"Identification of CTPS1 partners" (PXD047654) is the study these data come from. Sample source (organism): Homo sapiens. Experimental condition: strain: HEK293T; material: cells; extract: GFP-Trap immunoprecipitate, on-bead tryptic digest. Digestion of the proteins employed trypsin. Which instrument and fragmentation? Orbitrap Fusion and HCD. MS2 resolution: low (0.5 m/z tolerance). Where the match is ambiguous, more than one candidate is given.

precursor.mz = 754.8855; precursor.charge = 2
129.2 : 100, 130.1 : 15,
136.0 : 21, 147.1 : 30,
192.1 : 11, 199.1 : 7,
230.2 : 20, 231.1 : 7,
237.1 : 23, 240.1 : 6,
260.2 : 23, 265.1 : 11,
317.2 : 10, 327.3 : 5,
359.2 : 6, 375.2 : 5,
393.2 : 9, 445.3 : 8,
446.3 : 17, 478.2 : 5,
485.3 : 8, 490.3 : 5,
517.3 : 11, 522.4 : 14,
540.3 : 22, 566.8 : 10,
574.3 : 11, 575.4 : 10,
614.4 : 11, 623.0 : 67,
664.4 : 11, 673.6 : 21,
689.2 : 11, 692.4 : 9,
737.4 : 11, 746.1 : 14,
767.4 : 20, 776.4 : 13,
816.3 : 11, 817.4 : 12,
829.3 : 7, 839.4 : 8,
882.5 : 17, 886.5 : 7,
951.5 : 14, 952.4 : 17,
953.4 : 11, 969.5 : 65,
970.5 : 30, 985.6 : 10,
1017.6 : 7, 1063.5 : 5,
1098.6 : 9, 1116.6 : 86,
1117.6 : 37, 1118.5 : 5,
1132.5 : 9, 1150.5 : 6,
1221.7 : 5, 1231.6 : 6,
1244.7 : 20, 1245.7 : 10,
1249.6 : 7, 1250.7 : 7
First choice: YTKFSDSYASVIK, secure, 99%
Formula: C70H105N15O22; Calculated monoisotopic mass: 1507.7559 Da; Error: +0.4 ppm; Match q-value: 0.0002; Taxon: Homo sapiens; Order not shown by the fragments: none
Fragment assignments:
  129.2 y1-18
  147.1 y1
  237.1 a2
  260.2 y2
  265.1 b2
  359.2 y3
  375.2 b3-18
  393.2 b3
  446.3 y4
  485.3 y9^2
  517.3 y5
  522.4 b4-18
  540.3 b4
  623.0 y11^2
  673.6 y12^2
  746.1 prec-18^2
  767.4 y7
  829.3 b7
  882.5 y8
  951.5 y9-18
  952.4 y9-17
  953.4 y9-17 13C
  969.5 y9
  970.5 y9 13C
  1063.5 b9
  1098.6 y10-18
  1116.6 y10
  1117.6 y10 13C
  1132.5 b10-18
  1150.5 b10
  1221.7 a11
  1231.6 b11-18
  1244.7 y11
  1245.7 y11 13C
  1249.6 b11